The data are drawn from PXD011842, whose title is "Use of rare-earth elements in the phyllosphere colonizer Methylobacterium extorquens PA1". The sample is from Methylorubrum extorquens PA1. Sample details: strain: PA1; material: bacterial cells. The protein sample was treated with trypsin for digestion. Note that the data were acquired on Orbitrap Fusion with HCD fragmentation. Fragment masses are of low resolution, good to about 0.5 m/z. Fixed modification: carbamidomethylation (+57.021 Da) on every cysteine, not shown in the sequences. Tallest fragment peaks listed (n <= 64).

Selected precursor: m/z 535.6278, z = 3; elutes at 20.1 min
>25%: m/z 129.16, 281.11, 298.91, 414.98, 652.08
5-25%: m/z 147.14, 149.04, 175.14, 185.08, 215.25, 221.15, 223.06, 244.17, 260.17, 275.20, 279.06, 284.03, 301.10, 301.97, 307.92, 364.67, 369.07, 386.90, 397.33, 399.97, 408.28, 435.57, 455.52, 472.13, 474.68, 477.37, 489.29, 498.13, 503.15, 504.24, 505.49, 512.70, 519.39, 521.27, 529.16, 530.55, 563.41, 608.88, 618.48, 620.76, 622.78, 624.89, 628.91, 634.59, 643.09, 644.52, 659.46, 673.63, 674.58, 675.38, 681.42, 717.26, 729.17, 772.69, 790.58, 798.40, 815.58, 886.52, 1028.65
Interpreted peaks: {"y1": 147.14, "y2": 275.20, "y4": 489.29, "y6": 675.38, "y7^2": 386.90, "y9^2": 529.16, "y11^2": 622.78, "y12^2": 673.63, "b2": 260.17, "y1-H2O": 129.16}
Likeliest peptide: MKTTSLK[Carbamyl]PADVDKK - moderate
Observed mass: 1603.862 Da